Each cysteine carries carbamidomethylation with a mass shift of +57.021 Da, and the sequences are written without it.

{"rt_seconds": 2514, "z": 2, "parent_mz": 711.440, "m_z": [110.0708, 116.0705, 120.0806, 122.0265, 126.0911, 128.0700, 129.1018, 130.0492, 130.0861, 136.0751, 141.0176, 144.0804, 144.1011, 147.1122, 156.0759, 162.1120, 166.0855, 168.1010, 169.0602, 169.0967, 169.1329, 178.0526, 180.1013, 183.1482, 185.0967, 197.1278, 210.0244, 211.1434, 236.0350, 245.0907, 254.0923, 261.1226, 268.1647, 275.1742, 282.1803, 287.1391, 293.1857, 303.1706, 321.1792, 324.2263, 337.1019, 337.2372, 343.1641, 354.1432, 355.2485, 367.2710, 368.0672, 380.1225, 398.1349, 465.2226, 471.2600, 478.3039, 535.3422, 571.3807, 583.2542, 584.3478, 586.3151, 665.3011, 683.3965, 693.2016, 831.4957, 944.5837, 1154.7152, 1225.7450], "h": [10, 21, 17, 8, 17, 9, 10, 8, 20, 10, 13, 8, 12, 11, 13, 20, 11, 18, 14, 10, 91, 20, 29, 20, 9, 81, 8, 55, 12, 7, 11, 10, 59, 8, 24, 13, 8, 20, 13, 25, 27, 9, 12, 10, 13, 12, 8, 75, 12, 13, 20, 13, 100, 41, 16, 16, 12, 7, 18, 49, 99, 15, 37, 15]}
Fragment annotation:
mz,ion
129.1018,y1-H2O
130.0861,y1-NH3
136.0751,immonium Y
147.1122,y1
169.1329,a2
197.1278,b2
268.1647,b3
282.1803,int(APL)
324.2263,int(PLI)
471.2600,int(IPYP)
478.3039,b5
571.3807,y5
831.4957,y7
944.5837,y8
1154.7152,y10
1225.7450,y11
Best match: PVAPLIPYPLITK
Posterior probability: 0.99
Mods: none
Molecular formula: C71H116N14O16
Monoisotopic mass: 1420.8694 Da
Bond coverage: 6 of 12
Measured neutral mass: 1420.865 Da

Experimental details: The sample was taken from Homo sapiens. Fragmentation: HCD.